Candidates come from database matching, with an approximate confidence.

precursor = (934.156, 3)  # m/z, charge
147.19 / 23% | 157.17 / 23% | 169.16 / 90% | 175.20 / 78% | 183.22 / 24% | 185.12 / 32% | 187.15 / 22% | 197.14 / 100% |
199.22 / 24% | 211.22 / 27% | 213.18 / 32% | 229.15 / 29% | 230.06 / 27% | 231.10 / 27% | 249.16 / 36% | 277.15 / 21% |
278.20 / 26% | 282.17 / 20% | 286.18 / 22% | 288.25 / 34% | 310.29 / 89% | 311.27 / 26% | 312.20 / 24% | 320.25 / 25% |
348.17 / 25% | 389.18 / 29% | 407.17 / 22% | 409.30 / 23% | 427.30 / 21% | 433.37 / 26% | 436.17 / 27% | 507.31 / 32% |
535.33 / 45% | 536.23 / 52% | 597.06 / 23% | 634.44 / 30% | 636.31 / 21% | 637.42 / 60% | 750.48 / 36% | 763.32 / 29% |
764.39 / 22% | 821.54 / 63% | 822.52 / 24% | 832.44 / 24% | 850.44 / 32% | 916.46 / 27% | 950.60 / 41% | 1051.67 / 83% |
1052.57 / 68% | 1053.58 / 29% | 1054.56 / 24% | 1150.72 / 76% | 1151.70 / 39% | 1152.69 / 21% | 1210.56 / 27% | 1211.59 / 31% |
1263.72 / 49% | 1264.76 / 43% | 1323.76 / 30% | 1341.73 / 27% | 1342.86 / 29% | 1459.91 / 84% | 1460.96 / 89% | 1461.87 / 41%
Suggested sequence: SPNHVVESFGSSLPVLVTEALTFVDR, high, 99%
Calculated mass: 2799.4443 Da; Share of listed intensity explained: 52%; Cleavages seen: 17 of 25; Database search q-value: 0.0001; From protein: Nuclear pore complex protein Nup133 (LOC411735, A0A7M7ITQ0); Residues: 50-75; Observed mass: 2799.446 Da
Fragment matches:
147.19 / 23% unknown | 157.17 / 23% a2 or y1-H2O | 169.16 / 90% unknown | 175.20 / 78% y1 | 183.22 / 24% unknown | 185.12 / 32% b2 | 187.15 / 22% unknown | 197.14 / 100% unknown |
199.22 / 24% unknown | 211.22 / 27% unknown | 213.18 / 32% unknown | 229.15 / 29% unknown | 230.06 / 27% unknown | 231.10 / 27% unknown | 249.16 / 36% unknown | 277.15 / 21% unknown |
278.20 / 26% unknown | 282.17 / 20% b3-NH3 | 286.18 / 22% unknown | 288.25 / 34% unknown | 310.29 / 89% unknown | 311.27 / 26% unknown | 312.20 / 24% unknown | 320.25 / 25% unknown |
348.17 / 25% unknown | 389.18 / 29% y3 | 407.17 / 22% unknown | 409.30 / 23% unknown | 427.30 / 21% unknown | 433.37 / 26% unknown | 436.17 / 27% b4 | 507.31 / 32% unknown |
535.33 / 45% b5 | 536.23 / 52% y4 | 597.06 / 23% unknown | 634.44 / 30% b6 | 636.31 / 21% unknown | 637.42 / 60% y5 | 750.48 / 36% y6 | 763.32 / 29% b7 |
764.39 / 22% unknown | 821.54 / 63% y7 | 822.52 / 24% y7 13C | 832.44 / 24% b8-H2O | 850.44 / 32% b8 | 916.46 / 27% unknown | 950.60 / 41% y8 | 1051.67 / 83% y9 |
1052.57 / 68% y9 13C | 1053.58 / 29% unknown | 1054.56 / 24% unknown | 1150.72 / 76% y10 | 1151.70 / 39% y10 13C | 1152.69 / 21% unknown | 1210.56 / 27% b12-H2O | 1211.59 / 31% b12-NH3 |
1263.72 / 49% y11 | 1264.76 / 43% y11 13C | 1323.76 / 30% unknown | 1341.73 / 27% b13 | 1342.86 / 29% unknown | 1459.91 / 84% y13 | 1460.96 / 89% y13 13C | 1461.87 / 41% unknown

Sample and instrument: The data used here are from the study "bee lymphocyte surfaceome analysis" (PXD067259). Species of origin: Apis mellifera. Cleaved with trypsin. Fragmentation by HCD; spectra measured on Orbitrap Exploris 240. Fragment masses are of low resolution, good to about 0.5 m/z.